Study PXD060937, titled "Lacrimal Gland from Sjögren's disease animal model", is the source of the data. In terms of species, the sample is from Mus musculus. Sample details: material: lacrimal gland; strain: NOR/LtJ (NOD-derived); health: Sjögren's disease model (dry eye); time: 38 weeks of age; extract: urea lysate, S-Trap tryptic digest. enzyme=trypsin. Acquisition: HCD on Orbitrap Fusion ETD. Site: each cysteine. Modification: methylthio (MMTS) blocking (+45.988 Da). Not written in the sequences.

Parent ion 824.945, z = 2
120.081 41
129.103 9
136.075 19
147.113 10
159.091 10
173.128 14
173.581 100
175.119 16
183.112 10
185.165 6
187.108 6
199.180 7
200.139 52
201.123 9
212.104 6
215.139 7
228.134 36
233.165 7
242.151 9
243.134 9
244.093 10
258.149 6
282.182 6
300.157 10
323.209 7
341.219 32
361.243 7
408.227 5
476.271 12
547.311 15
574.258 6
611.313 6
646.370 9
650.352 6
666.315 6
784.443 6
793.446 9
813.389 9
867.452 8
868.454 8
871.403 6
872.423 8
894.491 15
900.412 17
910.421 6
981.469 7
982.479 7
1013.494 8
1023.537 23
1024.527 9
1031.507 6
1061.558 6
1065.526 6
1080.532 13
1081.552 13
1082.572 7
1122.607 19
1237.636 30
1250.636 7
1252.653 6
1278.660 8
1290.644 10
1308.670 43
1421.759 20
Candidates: {"NLLADVETFVADTLK": 0.99}
Modified residues: none
Bond coverage: 12 of 14
Protein: Src kinase-associated phosphoprotein 2 (Skap2, Q3UND0)
Protein positions: 19-33
Organism: Mus musculus
Neutral mass: 1647.875 Da
Order not shown by the fragments: N1-L2, T13-L14
Peaks accounted for:
- F immonium, 120.08
- y1-H2O, 129.10
- y1, 147.11
- a2, 200.14
- internal TL, 215.14
- b2, 228.13
- internal LAD, 300.16
- b3-H2O, 323.21
- b3, 341.22
- y3, 361.24
- y4, 476.27
- y5, 547.31
- y6, 646.37
- y7, 793.45
- y8, 894.49
- y9, 1023.54
- y10, 1122.61
- y11, 1237.64
- y12-H2O, 1290.64
- y12, 1308.67
- y13, 1421.76